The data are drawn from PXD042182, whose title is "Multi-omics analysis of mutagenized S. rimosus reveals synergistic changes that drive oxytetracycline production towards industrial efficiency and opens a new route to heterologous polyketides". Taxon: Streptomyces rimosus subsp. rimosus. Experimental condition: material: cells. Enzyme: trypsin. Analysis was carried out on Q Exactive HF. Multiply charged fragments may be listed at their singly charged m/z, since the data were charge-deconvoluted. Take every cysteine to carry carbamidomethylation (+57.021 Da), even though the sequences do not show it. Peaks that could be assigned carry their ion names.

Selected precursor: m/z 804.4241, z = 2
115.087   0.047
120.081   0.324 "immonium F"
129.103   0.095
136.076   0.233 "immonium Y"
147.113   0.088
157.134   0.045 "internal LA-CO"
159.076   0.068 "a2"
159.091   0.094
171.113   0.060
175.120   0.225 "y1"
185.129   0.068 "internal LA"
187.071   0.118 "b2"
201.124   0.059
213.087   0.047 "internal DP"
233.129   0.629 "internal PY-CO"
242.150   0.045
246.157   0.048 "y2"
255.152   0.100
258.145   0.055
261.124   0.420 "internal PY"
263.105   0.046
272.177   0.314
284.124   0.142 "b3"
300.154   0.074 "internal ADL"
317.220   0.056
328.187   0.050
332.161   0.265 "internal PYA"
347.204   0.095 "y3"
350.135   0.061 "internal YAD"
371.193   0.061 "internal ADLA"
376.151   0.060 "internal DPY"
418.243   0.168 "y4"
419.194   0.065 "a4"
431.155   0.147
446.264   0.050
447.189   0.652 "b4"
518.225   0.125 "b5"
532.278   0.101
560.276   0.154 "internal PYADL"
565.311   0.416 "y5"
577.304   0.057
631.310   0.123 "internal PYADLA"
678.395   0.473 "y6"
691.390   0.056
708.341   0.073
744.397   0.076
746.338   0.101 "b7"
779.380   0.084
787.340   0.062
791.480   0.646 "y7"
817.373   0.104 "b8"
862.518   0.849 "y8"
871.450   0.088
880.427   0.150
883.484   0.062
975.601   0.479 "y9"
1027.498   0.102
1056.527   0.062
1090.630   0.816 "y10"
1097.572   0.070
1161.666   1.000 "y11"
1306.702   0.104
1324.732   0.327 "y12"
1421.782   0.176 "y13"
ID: ADPYADLALLFATAR
Confidence: 99%
Modified residues: none
Molecular formula: C74H114N18O22
Monoisotopic mass: 1606.8355 Da
Precursor error: -1.2 ppm
Share of listed intensity explained: 80%
Bonds covered: 13 of 14
Source protein: Aminoglycoside 3'-phosphotransferase (neo2, A0ABY3ZEH4)
Location: 216-230
Protein's organism: Streptomyces rimosus
Neutral mass: 1606.834 Da